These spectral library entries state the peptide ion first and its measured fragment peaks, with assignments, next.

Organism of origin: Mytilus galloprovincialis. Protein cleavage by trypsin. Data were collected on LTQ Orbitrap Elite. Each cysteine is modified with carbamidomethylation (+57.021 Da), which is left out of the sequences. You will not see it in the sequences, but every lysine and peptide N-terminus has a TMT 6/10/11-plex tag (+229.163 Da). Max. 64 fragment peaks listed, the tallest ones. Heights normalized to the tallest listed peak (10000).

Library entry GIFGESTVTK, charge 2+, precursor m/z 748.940
257.26,"10000"  261.27,"9292"
1339.75,"7783"  253.24,"5796"
230.17,"4258" [tag ion]  921.49,"2197" [b7]
372.28,"1699" [a2]  287.19,"1655" [b1]
1341.75,"1597"  400.28,"1571" [b2]
1097.60,"1516" [y8]  376.28,"1429" [y1]
1020.56,"1412" [b8]  477.32,"1373" [y2]
1338.74,"977"  820.44,"961" [b6]
733.40,"936" [b5]  547.35,"914" [b3]
1267.70,"881"  576.39,"735" [y3]
764.47,"687" [y5]  950.53,"655" [y7]
1139.60,"571"  705.41,"551" [a5]
677.44,"540" [y4]  110.07,"538"
188.16,"535"  1170.84,"509"
1140.63,"508"  915.37,"501"
992.56,"499" [a8]  875.49,"488" [y6-H2O]
136.08,"463"  1459.84,"463"
1498.50,"455"  519.35,"435" [a3]
1342.55,"425"  1322.73,"424"
259.20,"375" [a1]  133.04,"368"
925.23,"363"  1084.11,"363"
1253.45,"362"  1410.72,"358"
120.08,"357" [imm(F)]  351.31,"356"
604.36,"353" [b4]  1186.60,"343"
132.14,"340"  1103.59,"338" [b9-H2O]
608.33,"337"  1233.34,"319"
1340.54,"318"  728.19,"313"
1149.54,"309"  1143.81,"309"
285.42,"309"  924.09,"301"
1109.66,"292"  825.54,"288"
847.03,"286"  893.50,"279" [y6]
803.45,"277"  798.43,"266"
Match probability: 99%

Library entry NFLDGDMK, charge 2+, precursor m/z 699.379
257.26,"10000"  259.27,"9351"
251.25,"8149"  230.17,"6123" [tag ion]
1240.62,"4993"  719.39,"2385" [b4]
344.21,"2339" [b1]  891.44,"2308" [b6]
507.32,"2203" [y2]  679.36,"2172" [y4]
491.28,"1553" [b2]  794.39,"1378" [y5]
907.47,"1151" [y6]  376.28,"1064" [y1]
259.26,"887"  1239.62,"859"
120.08,"837" [imm(F)]  463.29,"837" [a2]
188.16,"819"  1243.64,"797"
110.07,"789"  316.22,"648" [a1]
1242.63,"614"  1168.58,"571"
1223.60,"568"  175.12,"547"
351.31,"508"  604.36,"454" [b3]
815.43,"353"  136.08,"333"
186.15,"332"  776.41,"328" [b5]
175.16,"321"  1022.48,"318" [b7]
1141.98,"316"  1259.28,"315"
1144.20,"310"  1005.66,"305"
1109.80,"302"  1161.61,"301"
1040.49,"295"  921.12,"295"
248.18,"295"  485.35,"278"
568.24,"274"  909.73,"270"
844.50,"267"  940.77,"265"
173.15,"263"  822.84,"259"
787.42,"244"  544.51,"241"
934.37,"241"  723.04,"233"
559.34,"233"  154.11,"228"
651.27,"220"  369.74,"217"
367.77,"213"  615.32,"210"
488.32,"200"  210.29,"198"
268.52,"191"  409.99,"191"
Match probability: 99%

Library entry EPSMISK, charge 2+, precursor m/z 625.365
259.27,"10000"  255.26,"8931"
251.25,"8481"  230.17,"6802" [tag ion]
891.52,"6772" [y6]  1092.59,"5283"
359.21,"3601" [b1]  331.22,"3420" [a1]
463.31,"2325" [y2]  1094.60,"1866"
1091.59,"1708"  674.34,"1625" [b4]
576.39,"1544" [y3]  787.42,"1292" [b5]
794.46,"1215" [y5]  376.28,"1193" [y1]
1249.71,"1079" [prec]  1020.56,"1014"
734.39,"943"  646.34,"757" [a4]
316.13,"751" [int. PSM]  1074.58,"685"
188.16,"511"  759.42,"475"
673.37,"465"  351.31,"421"
543.29,"418" [b3]  707.43,"370" [y4]
185.09,"357"  229.17,"356"
892.46,"355"  298.12,"347" [int. PSM-H2O]
110.07,"346"  358.21,"332"
1152.25,"324"  136.08,"302"
175.16,"296"  120.08,"295"
173.15,"281"  456.26,"278" [b2]
1156.37,"271"  186.15,"266"
1021.18,"246"  1105.63,"244"
846.45,"240"  598.74,"231"
630.51,"229"  952.52,"225"
157.10,"225"  175.12,"225"
712.38,"218"  753.98,"217"
932.46,"216"  335.51,"210"
876.71,"208"  619.33,"202"
369.11,"200"  499.81,"197"
488.30,"194"  247.48,"194"
621.36,"192"  583.85,"187"
569.17,"185"  525.14,"184"
Match probability: 99%

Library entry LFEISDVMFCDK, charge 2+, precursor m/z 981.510
259.27,"10000"  257.25,"9072"
230.17,"8872" [tag ion]  255.26,"8545"
251.25,"8037"  934.51,"6504" [b6]
619.37,"5098" [b3]  1941.10,"4739"
929.44,"4172" [y5]  1033.57,"3516" [b7]
376.27,"3040" [y1]  343.25,"2905" [b1]
315.26,"2490" [a1]  1772.07,"2238"
1965.31,"2205"  1480.35,"2125"
1838.50,"2104"  1837.76,"1969"
1154.32,"1927"  1304.16,"1924"
1855.14,"1917"  732.45,"1888" [b4]
1164.60,"1785" [b8]  1532.53,"1781"
1364.53,"1758"  591.37,"1703" [a3]
1350.47,"1665"  1535.83,"1659"
1429.12,"1649"  188.16,"1636"
1337.90,"1611"  798.40,"1602" [y4]
1430.63,"1576"  709.39,"1569"
1226.74,"1564"  845.00,"1556"
1221.31,"1531"  988.01,"1512"
651.80,"1501"  467.69,"1484"
928.00,"1445"  462.33,"1404" [a2]
674.40,"1381"  945.03,"1338"
792.21,"1324"  557.87,"1295"
740.47,"1288"  490.32,"1278" [b2]
859.70,"1278"  350.05,"1271"
650.50,"1266"  596.96,"1243"
686.49,"1222"  519.57,"1204"
518.00,"1199"  610.14,"1185"
485.45,"1171"  103.60,"1160"
373.52,"1160"  252.41,"1115"
479.71,"1097"  566.58,"1079"
227.72,"1078"  404.91,"1054"
Match probability: 99%